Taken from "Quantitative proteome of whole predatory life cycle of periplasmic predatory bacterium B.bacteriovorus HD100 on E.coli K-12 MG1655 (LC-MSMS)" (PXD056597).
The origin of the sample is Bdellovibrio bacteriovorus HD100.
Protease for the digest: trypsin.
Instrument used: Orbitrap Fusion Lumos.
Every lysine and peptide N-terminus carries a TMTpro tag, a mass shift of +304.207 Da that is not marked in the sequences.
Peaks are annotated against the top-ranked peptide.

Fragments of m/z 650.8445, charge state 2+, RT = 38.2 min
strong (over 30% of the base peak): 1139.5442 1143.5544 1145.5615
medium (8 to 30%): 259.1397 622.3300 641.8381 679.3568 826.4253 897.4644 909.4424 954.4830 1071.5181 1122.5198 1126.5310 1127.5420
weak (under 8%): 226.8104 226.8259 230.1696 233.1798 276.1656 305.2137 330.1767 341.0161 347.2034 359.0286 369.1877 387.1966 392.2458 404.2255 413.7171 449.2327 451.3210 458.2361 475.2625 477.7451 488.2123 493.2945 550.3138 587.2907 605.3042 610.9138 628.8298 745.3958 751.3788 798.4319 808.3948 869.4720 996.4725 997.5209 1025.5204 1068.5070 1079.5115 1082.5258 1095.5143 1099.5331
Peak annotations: y2 +TR 276.1656 | y3 +A 347.2034 | y4 +G 404.2255 | y5 +A 475.2625 | y6 +F 622.3300 | y7 +E 751.3788 | y8 +G 808.3948 | y9 +T 909.4424 | b1 +S 392.2458 | b2 +T 493.2945 | b3 +G 550.3138 | b4 +E 679.3568 | b5 +F 826.4253 | b6 +A 897.4644 | b7 +G 954.4830 | b8 +A 1025.5204 | y2-NH3 259.1397 | y3-NH3 330.1767 | y4-NH3 387.1966 | y5-NH3 458.2361 | y6-NH3 605.3042 | a5 798.4319 | a6 869.4720 | a8 997.5209 | precursor-H2O²⁺ 641.8381 | whole tag 305.2137
Peptide call: STGEFAGATR
Probability correct: 0.99
Also possible: none
PTMs: only the fixed ones
Molecular formula: C49[13C]7H90N14[15N]2O19
Theoretical neutral mass: 1299.6744 Da
Error: +0.1 ppm
Intensity explained: 30%
Cleavages seen: 8 of 9
Source protein: General secretory pathway protein K (Bd1587, Q6MMN9)
Position in protein: 323-332
Taxon: Bdellovibrio bacteriovorus
Order taken from the database: T9-R10